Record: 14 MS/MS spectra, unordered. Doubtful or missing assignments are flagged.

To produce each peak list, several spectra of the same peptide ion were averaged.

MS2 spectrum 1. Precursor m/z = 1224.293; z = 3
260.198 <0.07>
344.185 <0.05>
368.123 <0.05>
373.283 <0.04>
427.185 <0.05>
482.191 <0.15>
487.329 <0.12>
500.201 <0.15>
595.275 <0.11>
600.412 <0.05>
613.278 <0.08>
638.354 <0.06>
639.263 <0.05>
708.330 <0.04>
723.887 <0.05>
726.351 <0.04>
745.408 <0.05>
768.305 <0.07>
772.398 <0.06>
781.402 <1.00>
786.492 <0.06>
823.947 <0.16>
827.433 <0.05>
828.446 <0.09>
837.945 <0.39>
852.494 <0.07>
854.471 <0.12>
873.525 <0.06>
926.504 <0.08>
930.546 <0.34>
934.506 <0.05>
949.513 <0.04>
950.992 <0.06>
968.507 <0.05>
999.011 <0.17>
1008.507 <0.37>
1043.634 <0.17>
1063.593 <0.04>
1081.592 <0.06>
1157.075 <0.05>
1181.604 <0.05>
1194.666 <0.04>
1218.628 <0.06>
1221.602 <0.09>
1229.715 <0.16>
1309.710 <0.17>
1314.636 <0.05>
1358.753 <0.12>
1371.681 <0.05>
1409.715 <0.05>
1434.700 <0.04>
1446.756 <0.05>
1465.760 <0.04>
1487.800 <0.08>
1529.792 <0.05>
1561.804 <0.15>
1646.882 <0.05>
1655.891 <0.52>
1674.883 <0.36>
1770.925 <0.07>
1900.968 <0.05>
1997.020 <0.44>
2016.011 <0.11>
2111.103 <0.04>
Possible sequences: {"Q[Gln->pyro-Glu]TGETLKINILDHDIPEDPAEEWLGSWINLLK": 0.99}
Formula: C167H256N40O53
Labelled peaks:
m/z 260.20: y2
m/z 344.19: ETL internal
m/z 368.12: DHD internal
m/z 373.28: y3
m/z 427.19: PAEE internal
m/z 482.19: b5-H2O
m/z 487.33: y4
m/z 500.20: b5
m/z 595.28: b6-H2O
m/z 600.41: y5
m/z 639.26: PEDPAE internal
m/z 723.89: b13 2+
m/z 726.35: PAEEWL internal
m/z 772.40: b14-H2O 2+
m/z 781.40: b14 2+
m/z 786.49: y6
m/z 828.45: y14 2+
m/z 837.95: b15 2+
m/z 854.47: b8
m/z 873.53: y7
m/z 930.55: y8
m/z 950.99: b17 2+
m/z 968.51: b9
m/z 999.01: y17 2+
m/z 1008.51: b18 2+
m/z 1043.63: y9
m/z 1063.59: b10-H2O
m/z 1081.59: b10
m/z 1157.08: b21 2+
m/z 1181.60: y20 2+
m/z 1218.63: parent-NH3 3+
m/z 1221.60: b22 2+
m/z 1229.72: y10
m/z 1309.71: b12
m/z 1314.64: b23 2+
m/z 1358.75: y11
m/z 1434.70: b26-NH3 2+
m/z 1446.76: b13
m/z 1465.76: y25 2+
m/z 1487.80: y12
m/z 1561.80: b14
m/z 1646.88: a15
m/z 1655.89: y14
m/z 1674.88: b15
m/z 1770.93: y15
m/z 1900.97: b17
m/z 1997.02: y17
m/z 2016.01: b18

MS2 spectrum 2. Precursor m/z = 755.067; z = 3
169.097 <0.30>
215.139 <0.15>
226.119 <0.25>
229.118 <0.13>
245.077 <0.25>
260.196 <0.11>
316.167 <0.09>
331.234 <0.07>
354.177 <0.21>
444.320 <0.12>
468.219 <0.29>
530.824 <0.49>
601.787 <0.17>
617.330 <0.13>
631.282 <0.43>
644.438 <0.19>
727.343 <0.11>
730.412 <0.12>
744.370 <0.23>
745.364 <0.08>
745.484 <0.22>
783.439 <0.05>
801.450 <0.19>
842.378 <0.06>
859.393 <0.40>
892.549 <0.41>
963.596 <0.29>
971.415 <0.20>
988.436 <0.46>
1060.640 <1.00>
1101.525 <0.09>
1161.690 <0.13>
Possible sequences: {"PQQN[Deamidated]YLDELTPAFTSLLAIK": 0.99}
Formula: C104H163N23O33
Labelled peaks:
m/z 169.10: PA internal
m/z 215.14: LT internal
m/z 226.12: b2
m/z 229.12: LD internal
m/z 245.08: DE internal
m/z 260.20: y2
m/z 316.17: PAF internal
m/z 331.23: y3
m/z 354.18: b3
m/z 444.32: y4
m/z 530.82: y10 2+
m/z 617.33: PAFTSL internal
m/z 644.44: y6
m/z 727.34: b6-H2O
m/z 745.48: y7
m/z 892.55: y8
m/z 963.60: y9
m/z 971.42: b8-H2O
m/z 1060.64: y10
m/z 1161.69: y11

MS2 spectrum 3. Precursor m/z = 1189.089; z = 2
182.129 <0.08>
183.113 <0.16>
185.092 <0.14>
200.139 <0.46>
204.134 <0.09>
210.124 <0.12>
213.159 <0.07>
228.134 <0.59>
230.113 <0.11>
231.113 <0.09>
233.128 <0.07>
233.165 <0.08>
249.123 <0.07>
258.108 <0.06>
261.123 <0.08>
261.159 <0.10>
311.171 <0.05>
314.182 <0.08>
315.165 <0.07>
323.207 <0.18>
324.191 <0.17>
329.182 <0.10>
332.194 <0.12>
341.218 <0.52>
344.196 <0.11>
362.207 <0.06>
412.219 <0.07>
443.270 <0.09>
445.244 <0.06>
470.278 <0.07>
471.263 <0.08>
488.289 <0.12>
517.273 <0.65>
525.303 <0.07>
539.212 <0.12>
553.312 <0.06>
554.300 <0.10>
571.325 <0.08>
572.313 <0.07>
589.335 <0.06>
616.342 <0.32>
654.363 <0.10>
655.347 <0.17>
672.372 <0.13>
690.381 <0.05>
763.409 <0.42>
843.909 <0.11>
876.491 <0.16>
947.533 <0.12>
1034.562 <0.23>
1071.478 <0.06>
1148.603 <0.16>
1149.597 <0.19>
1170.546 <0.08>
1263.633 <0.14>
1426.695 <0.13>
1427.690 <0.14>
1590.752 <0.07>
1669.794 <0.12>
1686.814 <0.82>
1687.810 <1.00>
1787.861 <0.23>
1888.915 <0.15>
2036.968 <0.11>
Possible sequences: {"QVLFTTPYYDN[Deamidated]SALFVGQQGK": 0.99}
Formula: C110H161N25O34
Labelled peaks:
m/z 200.14: a2
m/z 204.13: y2
m/z 210.12: b2-H2O
m/z 213.16: VL internal
m/z 228.13: b2
m/z 231.11: FT-H2O internal
m/z 233.13: PY-CO internal
m/z 233.17: LF-CO internal
m/z 249.12: FT internal
m/z 261.12: PY internal
m/z 261.16: LF internal
m/z 314.18: y3-H2O
m/z 315.17: y3-NH3
m/z 323.21: b3-H2O
m/z 324.19: b3-NH3
m/z 332.19: y3
m/z 341.22: b3
m/z 344.20: LFT-H2O internal
m/z 362.21: LFT internal
m/z 470.28: b4-H2O
m/z 471.26: b4-NH3
m/z 488.29: b4
m/z 517.27: y5
m/z 539.21: PYYD internal
m/z 571.33: b5-H2O
m/z 572.31: b5-NH3
m/z 589.34: b5
m/z 616.34: y6
m/z 672.37: b6-H2O
m/z 690.38: b6
m/z 763.41: y7
m/z 876.49: y8
m/z 947.53: y9
m/z 1034.56: y10
m/z 1149.60: y11
m/z 1427.69: y13
m/z 1590.75: y14
m/z 1669.79: y15-H2O
m/z 1687.81: y15
m/z 2036.97: y18

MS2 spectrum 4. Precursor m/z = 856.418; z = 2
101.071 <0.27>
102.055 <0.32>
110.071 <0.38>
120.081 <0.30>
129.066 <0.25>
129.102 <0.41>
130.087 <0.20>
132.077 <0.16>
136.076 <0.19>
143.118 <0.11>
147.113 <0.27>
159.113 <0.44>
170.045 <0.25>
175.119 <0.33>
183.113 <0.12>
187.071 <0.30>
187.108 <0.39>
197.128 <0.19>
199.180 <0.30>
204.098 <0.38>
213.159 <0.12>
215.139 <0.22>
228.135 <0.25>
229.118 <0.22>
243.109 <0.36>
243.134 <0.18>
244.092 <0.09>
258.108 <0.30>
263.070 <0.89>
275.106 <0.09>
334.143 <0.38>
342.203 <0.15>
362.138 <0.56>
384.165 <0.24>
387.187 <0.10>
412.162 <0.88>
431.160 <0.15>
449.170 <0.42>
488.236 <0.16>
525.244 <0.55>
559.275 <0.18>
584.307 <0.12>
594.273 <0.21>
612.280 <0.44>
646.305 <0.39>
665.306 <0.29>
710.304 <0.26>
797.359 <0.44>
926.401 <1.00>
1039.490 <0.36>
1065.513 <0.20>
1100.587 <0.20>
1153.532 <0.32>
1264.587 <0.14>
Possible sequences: {"Q[Gln->pyro-Glu]YHLSANEIN[Deamidated]QIINA": 0.50, "Q[Gln->pyro-Glu]YHLSANEINQIIN[Deamidated]A": 0.45}
Labelled peaks under the best match:
m/z 101.07: imm Q
m/z 102.06: imm E
m/z 110.07: imm H
m/z 136.08: imm Y
m/z 187.07: y2-NH3
m/z 204.10: y2
m/z 275.11: b2
m/z 384.17: a3
m/z 412.16: b3
m/z 525.24: b4
m/z 594.27: b5-H2O
m/z 612.28: b5
m/z 665.31: b6-H2O
m/z 797.36: b7
m/z 926.40: b8
m/z 1039.49: b9

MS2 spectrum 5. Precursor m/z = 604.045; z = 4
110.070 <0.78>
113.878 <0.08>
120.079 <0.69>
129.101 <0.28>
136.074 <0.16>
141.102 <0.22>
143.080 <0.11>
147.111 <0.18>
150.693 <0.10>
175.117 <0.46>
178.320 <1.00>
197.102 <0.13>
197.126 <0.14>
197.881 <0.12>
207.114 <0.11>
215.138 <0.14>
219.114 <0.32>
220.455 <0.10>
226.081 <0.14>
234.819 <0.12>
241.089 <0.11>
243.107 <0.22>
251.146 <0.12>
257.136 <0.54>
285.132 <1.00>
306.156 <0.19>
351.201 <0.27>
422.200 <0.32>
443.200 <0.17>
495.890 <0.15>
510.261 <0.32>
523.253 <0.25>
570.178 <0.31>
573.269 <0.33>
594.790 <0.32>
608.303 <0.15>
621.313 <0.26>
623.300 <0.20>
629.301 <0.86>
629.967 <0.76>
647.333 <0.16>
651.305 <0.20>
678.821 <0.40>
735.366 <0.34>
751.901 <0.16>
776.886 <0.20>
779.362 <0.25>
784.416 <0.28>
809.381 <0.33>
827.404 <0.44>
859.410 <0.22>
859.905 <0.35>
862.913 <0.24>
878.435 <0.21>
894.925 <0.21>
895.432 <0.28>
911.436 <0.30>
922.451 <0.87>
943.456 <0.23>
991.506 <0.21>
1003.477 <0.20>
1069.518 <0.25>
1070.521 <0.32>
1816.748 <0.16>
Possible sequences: {"QNLTAPATM[Oxidation]IDWRPMVHEMR": 0.90}
Formula: C103H165N31O30S3
Labelled peaks:
m/z 110.07: imm H
m/z 175.12: y1
m/z 226.08: b2-NH3
m/z 243.11: b2
m/z 306.16: y2
m/z 510.26: b5-H2O
m/z 573.27: y13 3+
m/z 608.30: b6-NH3
m/z 621.31: y9 2+
m/z 629.30: y15 3+
m/z 678.82: y10 2+
m/z 735.37: y11 2+
m/z 827.40: y13-CH4SO 2+
m/z 859.41: y13 2+
m/z 859.91: y13 2+ iso1
m/z 862.91: b15-H2O 2+
m/z 894.93: y14 2+
m/z 895.43: y14 2+ iso1
m/z 943.46: y15 2+

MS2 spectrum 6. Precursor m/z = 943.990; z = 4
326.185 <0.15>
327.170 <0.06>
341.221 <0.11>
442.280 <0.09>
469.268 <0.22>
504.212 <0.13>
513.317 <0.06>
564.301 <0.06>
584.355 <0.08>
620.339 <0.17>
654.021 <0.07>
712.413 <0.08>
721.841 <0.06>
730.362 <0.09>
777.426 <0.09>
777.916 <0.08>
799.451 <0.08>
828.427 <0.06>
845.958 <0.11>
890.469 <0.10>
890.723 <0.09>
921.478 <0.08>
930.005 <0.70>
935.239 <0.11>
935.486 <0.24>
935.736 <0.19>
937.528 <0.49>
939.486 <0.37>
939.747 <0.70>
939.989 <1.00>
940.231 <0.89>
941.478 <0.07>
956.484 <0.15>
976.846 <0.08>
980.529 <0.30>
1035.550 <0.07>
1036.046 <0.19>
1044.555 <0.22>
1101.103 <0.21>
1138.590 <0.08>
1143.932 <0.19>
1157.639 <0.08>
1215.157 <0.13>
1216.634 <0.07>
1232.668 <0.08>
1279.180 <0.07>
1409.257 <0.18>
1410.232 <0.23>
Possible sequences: {"QSKPASTQQPYQDLLQTPAHTTAQSKPQQAAPVAR": 0.99}
Formula: C162H262N50O54
Labelled peaks:
m/z 326.19: b3-H2O
m/z 327.17: b3-NH3
m/z 442.28: y4
m/z 469.27: y9 2+
m/z 504.21: PYQD internal
m/z 513.32: y5
m/z 564.30: y16 3+
m/z 584.36: y6
m/z 620.34: y18 3+
m/z 654.02: y19 3+
m/z 712.41: y7
m/z 721.84: b13-NH3 2+
m/z 777.43: y15 2+
m/z 777.92: y15 2+ iso1
m/z 828.43: b8
m/z 845.96: y16 2+
m/z 930.01: y18 2+
m/z 937.53: y9
m/z 939.49: parent-H2O 4+
m/z 939.75: parent-NH3 4+
m/z 939.99: parent-NH3 4+ iso1
m/z 940.23: parent-NH3 4+ iso2
m/z 956.48: b9
m/z 980.53: y19 2+
m/z 1036.05: y20-NH3 2+
m/z 1044.56: y20 2+
m/z 1101.10: y21 2+
m/z 1143.93: y32 3+
m/z 1157.64: y22 2+
m/z 1215.16: y23 2+
m/z 1279.18: y24 2+
m/z 1409.26: y26 2+

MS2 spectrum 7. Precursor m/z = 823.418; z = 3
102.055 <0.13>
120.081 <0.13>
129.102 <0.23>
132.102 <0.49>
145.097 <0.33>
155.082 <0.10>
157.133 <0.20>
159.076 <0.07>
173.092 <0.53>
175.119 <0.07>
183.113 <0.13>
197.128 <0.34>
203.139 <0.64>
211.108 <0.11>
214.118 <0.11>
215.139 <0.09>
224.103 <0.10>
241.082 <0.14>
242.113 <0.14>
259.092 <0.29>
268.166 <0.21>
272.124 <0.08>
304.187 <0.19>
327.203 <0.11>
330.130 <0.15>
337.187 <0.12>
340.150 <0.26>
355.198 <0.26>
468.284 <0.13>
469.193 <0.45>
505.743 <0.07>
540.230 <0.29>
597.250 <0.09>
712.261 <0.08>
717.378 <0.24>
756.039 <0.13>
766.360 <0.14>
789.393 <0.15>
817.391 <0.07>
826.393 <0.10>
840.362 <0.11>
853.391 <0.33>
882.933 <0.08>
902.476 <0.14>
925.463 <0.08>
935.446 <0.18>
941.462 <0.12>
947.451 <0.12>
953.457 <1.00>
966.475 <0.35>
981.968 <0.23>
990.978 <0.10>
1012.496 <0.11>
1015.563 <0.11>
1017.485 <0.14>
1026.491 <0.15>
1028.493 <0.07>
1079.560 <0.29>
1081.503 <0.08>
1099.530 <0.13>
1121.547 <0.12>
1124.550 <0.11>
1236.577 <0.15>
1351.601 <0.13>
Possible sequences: {"Q[Gln->pyro-Glu]VEEAGDKLPADDKTAIESALTAL": 0.99}
Formula: C106H174N26O41
Labelled peaks:
m/z 102.06: imm E
m/z 132.10: y1
m/z 145.10: TA-CO internal
m/z 155.08: TA-H2O internal
m/z 159.08: SA internal
m/z 173.09: TA internal
m/z 183.11: a2
m/z 197.13: LT-H2O internal
m/z 203.14: y2
m/z 211.11: b2
m/z 215.14: LT internal
m/z 241.08: EE-H2O internal
m/z 259.09: EE internal
m/z 304.19: y3
m/z 330.13: EEA internal
m/z 340.15: b3
m/z 469.19: b4
m/z 540.23: b5
m/z 597.25: b6
m/z 826.39: b16 2+
m/z 882.93: b17 2+
m/z 925.46: a9
m/z 935.45: b9-H2O
m/z 947.45: b18 2+
m/z 953.46: b9
m/z 981.97: b19-H2O 2+
m/z 990.98: b19 2+
m/z 1017.49: b20-H2O 2+
m/z 1026.49: b20 2+
m/z 1121.55: b11
m/z 1124.55: b22-H2O 2+
m/z 1236.58: b12
m/z 1351.60: b13

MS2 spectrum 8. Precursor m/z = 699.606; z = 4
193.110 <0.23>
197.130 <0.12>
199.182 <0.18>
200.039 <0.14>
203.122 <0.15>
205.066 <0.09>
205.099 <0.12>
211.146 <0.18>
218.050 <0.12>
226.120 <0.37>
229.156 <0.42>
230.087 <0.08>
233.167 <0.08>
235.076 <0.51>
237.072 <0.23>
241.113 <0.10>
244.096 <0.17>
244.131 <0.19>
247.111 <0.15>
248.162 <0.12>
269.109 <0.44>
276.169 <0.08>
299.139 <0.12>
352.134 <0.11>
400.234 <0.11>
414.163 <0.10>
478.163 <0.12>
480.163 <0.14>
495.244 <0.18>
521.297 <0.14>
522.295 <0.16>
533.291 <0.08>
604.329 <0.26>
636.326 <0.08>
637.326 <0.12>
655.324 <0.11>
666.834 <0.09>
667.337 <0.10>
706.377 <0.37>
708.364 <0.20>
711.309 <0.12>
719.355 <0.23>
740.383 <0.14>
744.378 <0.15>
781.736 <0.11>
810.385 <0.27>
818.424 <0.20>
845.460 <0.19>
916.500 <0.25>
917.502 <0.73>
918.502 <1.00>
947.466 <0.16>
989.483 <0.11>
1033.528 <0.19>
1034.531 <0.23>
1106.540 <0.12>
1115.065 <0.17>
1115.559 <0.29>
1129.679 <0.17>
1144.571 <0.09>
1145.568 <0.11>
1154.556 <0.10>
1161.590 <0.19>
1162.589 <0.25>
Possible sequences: {"Q[Gln->pyro-Glu]IYEHGVPQAPLAVTGETEKTGTMVR": 0.90}
Formula: C122H195N33O40S
Labelled peaks:
m/z 197.13: a2
m/z 203.12: y3 2+
m/z 655.32: y12 2+
m/z 711.31: b6
m/z 740.38: y14 2+
m/z 810.39: b7
m/z 845.46: y16 2+
m/z 1034.53: y20-NH3 2+
m/z 1106.54: b10
m/z 1145.57: b22 2+

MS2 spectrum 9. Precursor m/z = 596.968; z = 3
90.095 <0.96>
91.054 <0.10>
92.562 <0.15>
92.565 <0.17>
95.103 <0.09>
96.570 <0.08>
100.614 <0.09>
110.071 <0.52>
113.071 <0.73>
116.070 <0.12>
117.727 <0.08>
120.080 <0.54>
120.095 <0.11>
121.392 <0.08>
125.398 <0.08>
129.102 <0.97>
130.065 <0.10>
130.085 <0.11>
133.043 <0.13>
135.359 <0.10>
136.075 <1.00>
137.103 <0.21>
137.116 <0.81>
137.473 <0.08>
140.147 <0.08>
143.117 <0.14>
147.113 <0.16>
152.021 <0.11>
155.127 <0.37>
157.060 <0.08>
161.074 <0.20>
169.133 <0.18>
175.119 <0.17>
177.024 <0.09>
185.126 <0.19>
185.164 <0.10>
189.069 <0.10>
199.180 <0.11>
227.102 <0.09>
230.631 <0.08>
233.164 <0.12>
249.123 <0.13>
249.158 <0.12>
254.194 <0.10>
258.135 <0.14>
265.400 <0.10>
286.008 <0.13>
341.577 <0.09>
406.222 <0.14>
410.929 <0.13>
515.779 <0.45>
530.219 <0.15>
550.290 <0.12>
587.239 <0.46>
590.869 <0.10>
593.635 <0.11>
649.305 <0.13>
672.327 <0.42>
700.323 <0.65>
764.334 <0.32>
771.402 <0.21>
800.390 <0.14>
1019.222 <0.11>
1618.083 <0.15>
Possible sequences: {"REEDGIVLIDQDKCR": 0.90}
Formula: C73H125N23O27S
Labelled peaks:
m/z 175.12: y1
m/z 406.22: y3
m/z 530.22: b4
m/z 587.24: b5
m/z 649.31: y5
m/z 672.33: a6
m/z 700.32: b6
m/z 764.33: y6

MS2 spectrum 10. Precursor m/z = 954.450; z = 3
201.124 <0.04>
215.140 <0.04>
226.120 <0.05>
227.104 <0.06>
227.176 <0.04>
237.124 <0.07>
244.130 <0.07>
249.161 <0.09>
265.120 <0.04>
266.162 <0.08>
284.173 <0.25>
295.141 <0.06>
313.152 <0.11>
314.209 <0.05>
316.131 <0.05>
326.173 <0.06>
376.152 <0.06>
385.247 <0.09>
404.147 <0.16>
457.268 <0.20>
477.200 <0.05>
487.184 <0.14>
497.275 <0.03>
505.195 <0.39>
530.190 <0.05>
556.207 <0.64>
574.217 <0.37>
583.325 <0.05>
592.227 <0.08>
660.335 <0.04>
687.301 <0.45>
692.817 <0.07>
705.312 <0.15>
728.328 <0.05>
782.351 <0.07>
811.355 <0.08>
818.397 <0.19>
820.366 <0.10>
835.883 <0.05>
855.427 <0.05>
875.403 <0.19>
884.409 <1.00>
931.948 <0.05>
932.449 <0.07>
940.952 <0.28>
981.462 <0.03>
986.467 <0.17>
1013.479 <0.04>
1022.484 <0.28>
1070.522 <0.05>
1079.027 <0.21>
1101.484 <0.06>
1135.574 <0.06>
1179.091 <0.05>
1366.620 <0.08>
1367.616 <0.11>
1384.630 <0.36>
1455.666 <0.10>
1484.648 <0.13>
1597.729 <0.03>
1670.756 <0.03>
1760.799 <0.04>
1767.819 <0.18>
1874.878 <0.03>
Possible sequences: {"Q[Gln->pyro-Glu]EYTSLLYIPSQAPWDMWNRDHK": 0.99}
Formula: C131H185N33O38S
Labelled peaks:
m/z 201.12: SL internal
m/z 227.18: LL internal
m/z 237.12: YT-CO internal
m/z 265.12: YT internal
m/z 266.16: y2-H2O
m/z 284.17: y2
m/z 295.14: PSQ-H2O internal
m/z 313.15: PSQ internal
m/z 314.21: SLL internal
m/z 326.17: y5-H2O 2+
m/z 376.15: a3
m/z 404.15: b3
m/z 477.20: a4
m/z 487.18: b4-H2O
m/z 505.20: b4
m/z 574.22: b5-H2O
m/z 592.23: b5
m/z 687.30: b6-H2O
m/z 692.82: y10 2+
m/z 705.31: b6
m/z 818.40: b7
m/z 835.88: y13 2+
m/z 855.43: y6
m/z 875.40: y14-H2O 2+
m/z 884.41: y14 2+
m/z 931.95: y15-H2O 2+
m/z 932.45: y15-H2O 2+ iso1
m/z 940.95: y15 2+
m/z 981.46: b8
m/z 986.47: y7
m/z 1013.48: y16-H2O 2+
m/z 1022.48: y16 2+
m/z 1070.52: y17-NH3 2+
m/z 1079.03: y17 2+
m/z 1135.57: y18 2+
m/z 1179.09: y19 2+
m/z 1366.62: y10-H2O
m/z 1367.62: y10-H2O iso1
m/z 1384.63: y10
m/z 1455.67: y11
m/z 1670.76: y13
m/z 1767.82: y14

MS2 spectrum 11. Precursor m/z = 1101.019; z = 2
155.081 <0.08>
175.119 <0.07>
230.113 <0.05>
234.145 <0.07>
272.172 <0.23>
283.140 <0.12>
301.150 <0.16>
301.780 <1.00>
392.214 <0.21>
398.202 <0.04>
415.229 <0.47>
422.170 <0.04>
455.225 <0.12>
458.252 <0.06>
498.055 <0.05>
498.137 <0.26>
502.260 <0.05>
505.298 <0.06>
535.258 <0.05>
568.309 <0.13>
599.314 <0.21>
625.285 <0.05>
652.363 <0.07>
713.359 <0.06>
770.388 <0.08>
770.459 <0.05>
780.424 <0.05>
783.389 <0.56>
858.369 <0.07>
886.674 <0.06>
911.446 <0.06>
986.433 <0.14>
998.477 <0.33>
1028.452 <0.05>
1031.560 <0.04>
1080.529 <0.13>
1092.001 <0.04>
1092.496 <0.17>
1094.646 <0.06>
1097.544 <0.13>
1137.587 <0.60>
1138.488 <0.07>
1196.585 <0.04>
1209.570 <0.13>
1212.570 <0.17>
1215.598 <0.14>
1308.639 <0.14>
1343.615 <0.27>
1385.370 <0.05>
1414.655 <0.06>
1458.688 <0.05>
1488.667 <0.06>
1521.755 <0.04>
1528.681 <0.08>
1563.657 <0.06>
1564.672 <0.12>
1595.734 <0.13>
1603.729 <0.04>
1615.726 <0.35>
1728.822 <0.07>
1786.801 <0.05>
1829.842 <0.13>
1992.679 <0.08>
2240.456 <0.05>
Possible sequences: {"Q[Gln->pyro-Glu]YFIAHDQPIYENPSPGNK": 0.99}
Formula: C101H141N25O31
Labelled peaks:
m/z 301.15: y3-NH3
m/z 398.20: y4-NH3
m/z 415.23: y4
m/z 422.17: b3
m/z 502.26: y5
m/z 535.26: b4
m/z 599.31: y6
m/z 713.36: y7
m/z 858.37: b7
m/z 986.43: b8
m/z 1092.00: parent-H2O 2+
m/z 1092.50: parent-NH3 2+
m/z 1196.59: b10
m/z 1215.60: y11
m/z 1458.69: y13
m/z 1488.67: b12
m/z 1595.73: y14
m/z 1786.80: b15
Probable co-eluting peptide: ATQATLSNAMDVSQPNNWPR/2 at m/z 1101.02, with y1 175.12, y2 272.17, y3 458.25, y6 783.39, y7 911.45, y8 998.48, y9 1097.54, y10 1212.57, y11 1343.62, y12 1414.66, y13 1528.68, y14 1615.73, y15 1728.82, y16 1829.84

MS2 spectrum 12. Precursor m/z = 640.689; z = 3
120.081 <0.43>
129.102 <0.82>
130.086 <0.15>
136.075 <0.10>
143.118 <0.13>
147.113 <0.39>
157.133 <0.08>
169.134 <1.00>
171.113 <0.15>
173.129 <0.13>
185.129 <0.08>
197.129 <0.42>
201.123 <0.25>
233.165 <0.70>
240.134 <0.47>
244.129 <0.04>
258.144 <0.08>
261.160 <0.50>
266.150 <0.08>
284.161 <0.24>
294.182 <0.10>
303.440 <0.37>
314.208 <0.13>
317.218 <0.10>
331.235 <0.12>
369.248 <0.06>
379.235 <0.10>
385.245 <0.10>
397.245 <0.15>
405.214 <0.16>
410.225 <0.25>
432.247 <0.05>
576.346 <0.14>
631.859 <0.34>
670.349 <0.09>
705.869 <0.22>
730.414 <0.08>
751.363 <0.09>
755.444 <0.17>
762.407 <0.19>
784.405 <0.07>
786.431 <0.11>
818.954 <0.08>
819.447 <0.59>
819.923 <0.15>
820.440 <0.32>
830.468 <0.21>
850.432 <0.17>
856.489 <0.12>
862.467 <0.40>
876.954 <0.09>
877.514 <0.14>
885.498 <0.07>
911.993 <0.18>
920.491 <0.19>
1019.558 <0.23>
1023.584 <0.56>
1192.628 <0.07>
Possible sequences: {"PVSLIAFDKVVM[Oxidation]TADAVK": 0.99}
Formula: C87H146N20O26S
Labelled peaks:
m/z 120.08: imm F
m/z 129.10: y1-H2O
m/z 130.09: y1-NH3
m/z 147.11: y1
m/z 169.13: a2
m/z 197.13: b2
m/z 266.15: b3-H2O
m/z 284.16: b3
m/z 314.21: SLI internal
m/z 317.22: y3
m/z 369.25: a4
m/z 379.24: b4-H2O
m/z 385.25: SLIA internal
m/z 397.25: b4
m/z 432.25: y4
m/z 576.35: b11-H2O 2+
m/z 670.35: y12 2+
m/z 705.87: y13 2+
m/z 730.41: y14-CH4SO 2+
m/z 751.36: y7
m/z 762.41: y14 2+
m/z 786.43: y8-CH4SO
m/z 818.95: y15 2+
m/z 830.47: y16-CH4SO 2+
m/z 850.43: y8
m/z 862.47: y16 2+
m/z 885.50: y9-CH4SO
m/z 911.99: y17 2+
m/z 1192.63: y11

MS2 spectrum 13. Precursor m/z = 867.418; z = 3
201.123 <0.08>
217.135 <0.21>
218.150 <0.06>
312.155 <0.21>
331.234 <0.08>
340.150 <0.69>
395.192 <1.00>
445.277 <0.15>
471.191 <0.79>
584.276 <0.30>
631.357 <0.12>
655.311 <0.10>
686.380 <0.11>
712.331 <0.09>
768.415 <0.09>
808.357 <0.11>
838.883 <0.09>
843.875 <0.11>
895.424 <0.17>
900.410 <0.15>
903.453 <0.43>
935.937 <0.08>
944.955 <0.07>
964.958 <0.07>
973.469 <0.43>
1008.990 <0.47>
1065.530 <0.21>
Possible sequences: {"Q[Gln->pyro-Glu]DLMLAGVIC[Carbamidomethyl]GNRYEEHWNLAK": 0.99}
Formula: C114H174N32O34S2
Labelled peaks:
m/z 201.12: y2-NH3
m/z 218.15: y2
m/z 312.16: a3
m/z 331.23: y3
m/z 340.15: b3
m/z 445.28: y4
m/z 471.19: b4
m/z 584.28: b5
m/z 631.36: y5
m/z 655.31: b6
m/z 712.33: b7
m/z 768.42: y6
m/z 838.88: y13 2+
m/z 895.42: y14 2+
m/z 944.96: y15 2+
m/z 964.96: y16-NH3 2+
m/z 973.47: y16 2+
m/z 1008.99: y17 2+
m/z 1065.53: y18 2+

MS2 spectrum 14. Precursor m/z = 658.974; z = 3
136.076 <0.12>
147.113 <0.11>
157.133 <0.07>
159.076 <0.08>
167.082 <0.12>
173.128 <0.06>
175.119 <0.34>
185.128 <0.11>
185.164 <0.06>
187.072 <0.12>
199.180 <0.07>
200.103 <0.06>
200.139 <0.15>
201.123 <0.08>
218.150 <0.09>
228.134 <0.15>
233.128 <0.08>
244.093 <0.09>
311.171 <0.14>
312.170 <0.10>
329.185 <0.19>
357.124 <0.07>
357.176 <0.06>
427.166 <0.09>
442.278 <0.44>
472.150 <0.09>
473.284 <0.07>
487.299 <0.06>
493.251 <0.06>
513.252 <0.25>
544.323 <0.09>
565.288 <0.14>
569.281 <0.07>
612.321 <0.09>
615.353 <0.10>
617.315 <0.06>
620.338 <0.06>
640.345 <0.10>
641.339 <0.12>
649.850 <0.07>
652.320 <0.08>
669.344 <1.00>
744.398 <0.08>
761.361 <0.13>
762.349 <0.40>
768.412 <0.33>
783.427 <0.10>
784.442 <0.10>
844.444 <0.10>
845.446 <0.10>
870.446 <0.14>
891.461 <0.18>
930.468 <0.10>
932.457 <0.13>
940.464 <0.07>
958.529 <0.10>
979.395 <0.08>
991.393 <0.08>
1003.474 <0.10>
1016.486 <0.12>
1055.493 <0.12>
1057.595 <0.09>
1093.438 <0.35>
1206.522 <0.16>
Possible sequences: {"Q[Gln->pyro-Glu]MNDEIHQN[Deamidated]LVGVSNHR": 0.95}
Formula: C81H127N27O29S
Labelled peaks:
m/z 175.12: y1
m/z 357.12: b3
m/z 357.18: QN[Deamidated]L internal
m/z 472.15: b4
m/z 513.25: y4
m/z 612.32: y5
m/z 652.32: y6-NH3
m/z 669.34: y6
m/z 768.41: y7
m/z 979.40: b8

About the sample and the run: In terms of species, the sample is from Escherichia coli. Fragment ions were generated by HCD.